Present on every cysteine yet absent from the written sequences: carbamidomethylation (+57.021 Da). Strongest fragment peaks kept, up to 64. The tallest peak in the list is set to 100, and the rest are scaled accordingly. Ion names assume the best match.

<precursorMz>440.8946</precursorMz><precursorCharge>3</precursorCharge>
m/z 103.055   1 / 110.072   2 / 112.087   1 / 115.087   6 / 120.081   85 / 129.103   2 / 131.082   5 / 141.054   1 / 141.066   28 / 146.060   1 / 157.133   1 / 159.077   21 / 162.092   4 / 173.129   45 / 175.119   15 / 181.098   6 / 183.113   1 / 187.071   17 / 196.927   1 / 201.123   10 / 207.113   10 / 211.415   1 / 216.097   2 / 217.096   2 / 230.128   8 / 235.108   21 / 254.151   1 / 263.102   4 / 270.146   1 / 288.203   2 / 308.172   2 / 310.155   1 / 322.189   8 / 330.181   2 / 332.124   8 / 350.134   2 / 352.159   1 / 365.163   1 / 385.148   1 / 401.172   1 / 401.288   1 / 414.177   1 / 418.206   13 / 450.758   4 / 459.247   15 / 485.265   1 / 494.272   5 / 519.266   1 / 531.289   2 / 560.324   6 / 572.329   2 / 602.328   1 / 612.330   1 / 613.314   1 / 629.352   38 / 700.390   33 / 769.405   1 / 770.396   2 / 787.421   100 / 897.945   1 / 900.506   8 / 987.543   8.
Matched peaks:
- y1, 175.119
- y2, 322.189
- y3, 459.247
- y3²⁺, 230.128
- y4, 572.329
- y5, 629.352
- y6, 700.390
- y7, 787.421
- y8, 900.506
- y8²⁺, 450.758
- y9, 987.543
- y9²⁺, 494.272
- b2, 187.071
- y5-NH3, 612.330
- y7-H2O, 769.405
- y7-NH3, 770.396
- y9-H2O²⁺, 485.265
- a2, 159.077
- int. SI-CO, 173.129
- int. SI-H2O, 183.113
- int. SI, 201.123
- int. FS-CO, 207.113
- int. SAG, 216.097
- int. FS-H2O, 217.096
- int. FS, 235.108
- int. DF, 263.102
- int. GLH, 308.172
- int. DFS-H2O, 332.124
- int. DFS, 350.134
- H immonium, 110.072
- R-NH3 immonium, 112.087
- F immonium, 120.081
Rank 1: ADFSISAGLHFR 99%
Chemical formula: C60H89N17O17
Precursor mass error: -0.2 ppm
Intensity explained: 83%
Bond coverage: 10 of 11
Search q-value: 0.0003
Source protein: DUF2433 domain-containing protein (BJF96_g2724, A0AA44WQA3)

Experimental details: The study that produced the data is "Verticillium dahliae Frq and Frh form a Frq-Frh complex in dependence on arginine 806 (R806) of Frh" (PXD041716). Material from Verticillium dahliae JR2 was analysed. Sample details: strain: JR2; material: mycelium; medium: simulated xylem medium; time: 2 days; extract: GFP pull-down eluate. Enzymatic digestion was performed using trypsin. The instrument was Q Exactive HF. The peak lists were processed by MaxQuant, which moves fragments of known charge to their 1+ m/z.